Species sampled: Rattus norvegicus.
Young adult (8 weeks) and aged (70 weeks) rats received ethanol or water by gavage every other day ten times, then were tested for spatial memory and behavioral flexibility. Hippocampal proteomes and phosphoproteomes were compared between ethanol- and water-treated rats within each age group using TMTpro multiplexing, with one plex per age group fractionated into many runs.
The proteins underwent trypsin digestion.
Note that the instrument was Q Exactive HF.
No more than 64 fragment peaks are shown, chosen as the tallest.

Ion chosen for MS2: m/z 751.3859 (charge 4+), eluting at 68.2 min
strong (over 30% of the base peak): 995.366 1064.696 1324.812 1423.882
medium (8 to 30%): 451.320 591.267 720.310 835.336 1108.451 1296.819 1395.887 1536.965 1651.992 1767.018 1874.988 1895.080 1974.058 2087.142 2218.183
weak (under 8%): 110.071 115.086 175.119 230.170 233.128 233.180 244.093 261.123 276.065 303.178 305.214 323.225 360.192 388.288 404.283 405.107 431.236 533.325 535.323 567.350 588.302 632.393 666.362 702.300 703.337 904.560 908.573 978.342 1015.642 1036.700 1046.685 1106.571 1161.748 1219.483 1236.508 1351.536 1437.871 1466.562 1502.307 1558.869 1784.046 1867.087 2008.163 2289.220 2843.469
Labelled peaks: 175.12 y1; 303.18 y3; 431.24 y4; 591.27 y5; 720.31 y6; 835.34 y7; 995.37 y8; 1108.45 y9; 1236.51 y10; 1351.54 y11; 1466.56 y12; 404.28 b1; 533.33 b2; 632.39 b3; 1064.70 b4; 1161.75 b5; 1324.81 b6; 1423.88 b7; 1536.97 b8; 1651.99 b9; 1767.02 b10; 1895.08 b11; 2008.16 b12; 702.30 y6-18; 978.34 y8-17; 1219.48 y10-17; 1046.69 b4-18; 1036.70 a4; 1296.82 a6; 1395.89 a7; 1867.09 a11; 233.13 internal PY-28; 244.09 internal DQ; 261.12 internal PY; 276.07 internal C[+57.0215]D; 360.19 internal PYV; 405.11 internal C[+57.0215]DE; 588.30 internal PYVLD; 305.21 whole tag
Assignment: [+304.2071]-VEVK[+304.2071]PYVLDDQLC[+57.0215]DEC[+57.0215]QGAR [0.99]
Mods: a TMTpro tag on the N-terminus, a TMTpro tag on K4, carbamidomethylation on C13 and carbamidomethylation on C16
Elemental formula: C116[13C]14H210N30[15N]4O42S2
Monoisotopic mass: 3001.5134 Da
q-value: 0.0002
Source protein: Cytoplasmic polyadenylation element binding protein 4 (Cpeb4, A0A0G2K3Y6)
Location: 655-674
Species: Rattus norvegicus
Measured neutral mass: 3001.514 Da
Order taken from the database: G18-A19